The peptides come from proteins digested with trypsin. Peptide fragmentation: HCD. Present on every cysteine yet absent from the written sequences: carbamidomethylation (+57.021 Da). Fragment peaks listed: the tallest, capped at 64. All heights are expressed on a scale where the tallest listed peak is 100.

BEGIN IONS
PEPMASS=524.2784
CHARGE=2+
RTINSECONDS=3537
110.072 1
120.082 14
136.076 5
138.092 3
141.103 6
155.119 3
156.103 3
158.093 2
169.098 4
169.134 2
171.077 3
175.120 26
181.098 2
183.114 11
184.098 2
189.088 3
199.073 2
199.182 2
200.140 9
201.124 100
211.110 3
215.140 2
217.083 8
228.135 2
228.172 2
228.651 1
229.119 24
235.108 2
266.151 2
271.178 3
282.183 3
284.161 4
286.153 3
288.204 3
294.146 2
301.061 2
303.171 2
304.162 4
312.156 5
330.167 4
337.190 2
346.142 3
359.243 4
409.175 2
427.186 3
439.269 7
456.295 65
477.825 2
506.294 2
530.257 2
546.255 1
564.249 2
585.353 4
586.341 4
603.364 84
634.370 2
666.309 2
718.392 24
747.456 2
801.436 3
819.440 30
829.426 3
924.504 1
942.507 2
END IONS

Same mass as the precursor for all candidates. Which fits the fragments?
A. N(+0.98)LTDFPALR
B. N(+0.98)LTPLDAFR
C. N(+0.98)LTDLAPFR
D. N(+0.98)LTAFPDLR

A, i.e. N(+0.98)LTDFPALR.

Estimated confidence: very strong, 99%
Matched peaks:
imm. F: 120.082
PA-CO internal: 141.103
y1-NH3: 158.093
PA internal: 169.098
y1: 175.120
TD-CO internal: 189.088
TD-H2O internal: 199.073
a2: 201.124
b2-H2O: 211.110
LT internal: 215.140
TD internal: 217.083
y4 2+: 228.651
b2: 229.119
y2-NH3: 271.178
PAL internal: 282.183
y2: 288.204
b3-H2O: 312.156
b3: 330.167
y3: 359.243
b4-H2O: 427.186
y4-NH3: 439.269
y4: 456.295
y5-NH3: 586.341
y5: 603.364
y6: 718.392
y7-H2O: 801.436
y7: 819.440